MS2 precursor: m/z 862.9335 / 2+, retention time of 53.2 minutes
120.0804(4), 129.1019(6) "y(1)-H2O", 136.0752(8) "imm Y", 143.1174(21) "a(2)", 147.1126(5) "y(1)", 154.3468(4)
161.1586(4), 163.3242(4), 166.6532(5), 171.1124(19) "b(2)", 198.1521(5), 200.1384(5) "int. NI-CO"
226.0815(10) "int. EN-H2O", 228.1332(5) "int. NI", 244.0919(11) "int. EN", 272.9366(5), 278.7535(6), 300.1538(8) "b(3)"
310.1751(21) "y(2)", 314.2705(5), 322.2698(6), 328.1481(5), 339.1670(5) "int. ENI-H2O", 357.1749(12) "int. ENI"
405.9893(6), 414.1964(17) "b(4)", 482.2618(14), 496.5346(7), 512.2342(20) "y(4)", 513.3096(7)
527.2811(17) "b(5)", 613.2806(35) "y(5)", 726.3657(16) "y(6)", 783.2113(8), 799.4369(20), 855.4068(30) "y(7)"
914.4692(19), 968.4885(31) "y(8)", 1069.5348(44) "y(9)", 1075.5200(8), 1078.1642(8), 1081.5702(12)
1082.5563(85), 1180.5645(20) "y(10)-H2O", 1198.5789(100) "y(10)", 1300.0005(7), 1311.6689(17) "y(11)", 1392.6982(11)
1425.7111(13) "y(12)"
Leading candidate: AVENIETLEITSDYK - 99%
PTMs: none
Species: Staphylococcus aureus
Observed mass: 1723.852 Da
Stretches of unproven order: A1-V2, S12-D13

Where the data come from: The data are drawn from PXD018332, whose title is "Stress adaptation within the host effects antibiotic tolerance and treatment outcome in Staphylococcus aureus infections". The sample was prepared from Staphylococcus aureus. Experimental condition: extract: insoluble protein fraction, trypsin digest. Proteins were digested with trypsin. The spectra were recorded on Q Exactive.